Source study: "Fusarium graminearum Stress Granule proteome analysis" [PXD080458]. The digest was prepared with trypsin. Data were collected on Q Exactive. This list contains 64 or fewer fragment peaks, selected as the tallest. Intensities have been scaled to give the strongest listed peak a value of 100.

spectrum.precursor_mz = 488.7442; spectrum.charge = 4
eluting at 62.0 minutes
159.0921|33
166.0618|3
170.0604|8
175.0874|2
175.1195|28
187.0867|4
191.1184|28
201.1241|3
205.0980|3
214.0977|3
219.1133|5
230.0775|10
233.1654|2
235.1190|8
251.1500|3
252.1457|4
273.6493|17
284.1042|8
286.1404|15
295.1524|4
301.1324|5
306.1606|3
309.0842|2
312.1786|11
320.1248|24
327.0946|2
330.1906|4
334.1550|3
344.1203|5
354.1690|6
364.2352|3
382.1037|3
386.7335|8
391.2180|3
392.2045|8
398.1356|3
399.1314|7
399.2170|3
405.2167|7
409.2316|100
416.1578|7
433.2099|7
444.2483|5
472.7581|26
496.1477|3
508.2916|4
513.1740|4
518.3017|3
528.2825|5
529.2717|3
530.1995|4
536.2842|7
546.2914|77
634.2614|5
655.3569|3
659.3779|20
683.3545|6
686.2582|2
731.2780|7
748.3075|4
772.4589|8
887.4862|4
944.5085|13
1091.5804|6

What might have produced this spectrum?
AFWNDNLFGDLIHPHR [0.99]

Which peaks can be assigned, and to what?
175.1195: y1
312.1786: y2
409.2316: y3
546.2914: y4
273.6493: y4(2+)
659.3779: y5
330.1906: y5(2+)
772.4589: y6
386.7335: y6(2+)
887.4862: y7
444.2483: y7(2+)
944.5085: y8
472.7581: y8(2+)
1091.5804: y9
219.1133: b2
634.2614: b5
748.3075: b6
295.1524: y2-NH3
391.2180: y3-H2O
392.2045: y3-NH3
528.2825: y4-H2O
731.2780: b6-NH3
191.1184: a2
205.0980: FG internal
230.0775: ND internal
235.1190: HP internal
251.1500: IH internal
286.1404: GDL internal
301.1324: WN internal
306.1606: FW-CO internal
320.1248: FGD internal
334.1550: FW internal
344.1203: NDN internal
364.2352: LIH internal
416.1578: WND internal
433.2099: LFGD internal
530.1995: WNDN internal
159.0921: imm(W)

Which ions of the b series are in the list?
b2, b5 and b6.